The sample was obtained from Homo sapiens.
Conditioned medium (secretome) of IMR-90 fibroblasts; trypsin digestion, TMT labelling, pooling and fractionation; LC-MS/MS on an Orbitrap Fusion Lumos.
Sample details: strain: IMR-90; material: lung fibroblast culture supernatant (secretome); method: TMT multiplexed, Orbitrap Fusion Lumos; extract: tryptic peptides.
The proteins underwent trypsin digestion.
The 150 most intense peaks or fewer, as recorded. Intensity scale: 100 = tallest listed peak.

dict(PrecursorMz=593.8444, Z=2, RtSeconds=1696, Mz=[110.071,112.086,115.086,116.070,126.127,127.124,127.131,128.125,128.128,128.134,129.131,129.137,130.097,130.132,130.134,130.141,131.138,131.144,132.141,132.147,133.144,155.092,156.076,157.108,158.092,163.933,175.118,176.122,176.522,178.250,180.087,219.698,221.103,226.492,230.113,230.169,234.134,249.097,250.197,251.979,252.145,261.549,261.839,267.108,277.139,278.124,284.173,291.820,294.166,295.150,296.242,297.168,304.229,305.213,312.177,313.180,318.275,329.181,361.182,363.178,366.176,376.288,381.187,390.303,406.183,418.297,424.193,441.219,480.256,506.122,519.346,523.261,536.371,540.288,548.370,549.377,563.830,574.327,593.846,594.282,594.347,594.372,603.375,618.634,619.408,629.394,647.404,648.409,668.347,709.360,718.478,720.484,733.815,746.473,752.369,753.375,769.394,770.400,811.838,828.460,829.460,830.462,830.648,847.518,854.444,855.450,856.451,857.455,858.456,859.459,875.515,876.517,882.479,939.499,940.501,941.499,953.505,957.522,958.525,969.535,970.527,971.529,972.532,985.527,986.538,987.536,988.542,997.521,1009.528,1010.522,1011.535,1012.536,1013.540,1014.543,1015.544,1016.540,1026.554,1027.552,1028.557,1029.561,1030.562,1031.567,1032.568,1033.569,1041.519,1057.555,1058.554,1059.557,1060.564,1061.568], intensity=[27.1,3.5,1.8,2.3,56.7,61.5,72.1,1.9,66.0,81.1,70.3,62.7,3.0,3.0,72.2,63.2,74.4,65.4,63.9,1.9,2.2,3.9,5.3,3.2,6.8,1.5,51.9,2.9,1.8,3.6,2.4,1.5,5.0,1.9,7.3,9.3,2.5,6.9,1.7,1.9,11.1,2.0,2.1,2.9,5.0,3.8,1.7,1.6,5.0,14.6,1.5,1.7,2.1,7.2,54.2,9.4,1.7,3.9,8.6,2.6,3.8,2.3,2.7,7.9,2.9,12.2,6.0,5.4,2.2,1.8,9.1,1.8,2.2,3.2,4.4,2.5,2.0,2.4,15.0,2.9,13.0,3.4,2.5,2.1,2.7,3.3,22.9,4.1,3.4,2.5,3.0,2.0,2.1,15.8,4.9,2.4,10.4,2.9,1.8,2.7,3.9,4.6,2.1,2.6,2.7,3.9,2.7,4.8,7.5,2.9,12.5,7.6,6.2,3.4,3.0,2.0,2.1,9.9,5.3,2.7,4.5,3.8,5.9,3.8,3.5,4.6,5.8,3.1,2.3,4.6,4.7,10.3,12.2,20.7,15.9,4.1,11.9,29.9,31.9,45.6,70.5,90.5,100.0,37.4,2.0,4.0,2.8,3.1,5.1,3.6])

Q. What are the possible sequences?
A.
#1 [TMTpro]-LTQVEHR	99%

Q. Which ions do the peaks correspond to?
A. 128.134: tag reporter; 131.138: tag reporter; 130.134: tag reporter; 127.131: tag reporter; 129.131: tag reporter; 128.128: tag reporter; 131.144: tag reporter; 132.141: tag reporter; 130.141: tag reporter; 129.137: tag reporter; 127.124: tag reporter; 126.127: tag reporter; 312.177: y2; 175.118: y1; 110.071: immonium H; 647.404: b3; 746.473: b4; 593.846: parent++; 295.150: y2-NH3; 594.347: parent++ isotope; 875.515: b5; 418.297: b1; 769.394: y6; 313.180: y2 isotope; 519.346: b2; 390.303: a1; 876.517: b5 isotope; 305.213: tag ion; 158.092: y1-NH3; 424.193: y3-NH3; 441.219: y3; 294.166: y2-H2O; 752.369: y6-NH3; 648.409: b3 isotope; 329.181: internal TQV; 366.176: internal VEH; 112.086: immonium R-NH3; 668.347: y5; 629.394: b3-H2O; 157.108: y1-H2O; 540.288: y4; 718.478: a4; 130.132: tag reporter; 770.400: y6 isotope; 176.122: y1 isotope; 619.408: a3; 847.518: a5; 753.375: y6-NH3 isotope; 133.144: tag reporter; 128.125: tag reporter; 132.147: tag reporter; 523.261: y4-NH3

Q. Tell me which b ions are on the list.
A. b1, b2, b3, b4 and b5.